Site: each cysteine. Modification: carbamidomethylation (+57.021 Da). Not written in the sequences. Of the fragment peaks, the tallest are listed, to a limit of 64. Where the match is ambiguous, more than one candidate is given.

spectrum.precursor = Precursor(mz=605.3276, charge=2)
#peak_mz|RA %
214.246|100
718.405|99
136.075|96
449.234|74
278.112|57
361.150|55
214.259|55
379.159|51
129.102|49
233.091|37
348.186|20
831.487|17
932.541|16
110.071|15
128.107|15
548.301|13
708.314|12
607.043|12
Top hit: YNTLIGVTGSGK
Reliability: very strong, 99%
PTMs: none | Calculated monoisotopic mass: 1208.6401 Da | Mass error: +0.5 ppm | Share of listed intensity explained: 69% | Backbone bonds with an ion: 6 of 11 | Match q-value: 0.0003 | Protein match: UvrABC system protein B (uvrB, B9LA74) | Position in protein: 31-42 | Neutral mass: 1208.641 Da | Order not fixed by the main ion series: Y1-N2, I5-G6, G9-K12
Ion assignments:
m/z 129.10: y1-H2O
m/z 136.08: imm Y
m/z 278.11: b2
m/z 348.19: y4
m/z 361.15: b3-H2O
m/z 379.16: b3
m/z 449.23: y5
m/z 548.30: y6
m/z 718.41: y8
m/z 831.49: y9
m/z 932.54: y10

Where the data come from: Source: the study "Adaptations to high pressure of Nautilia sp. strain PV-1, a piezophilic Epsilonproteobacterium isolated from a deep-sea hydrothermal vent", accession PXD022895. Organism of origin: Nautilia sp. PV-1. Experimental condition: strain: PV-1; material: cells; genome: NZ_CP026530. The protease used was trypsin. The measurements were made on Q Exactive HF.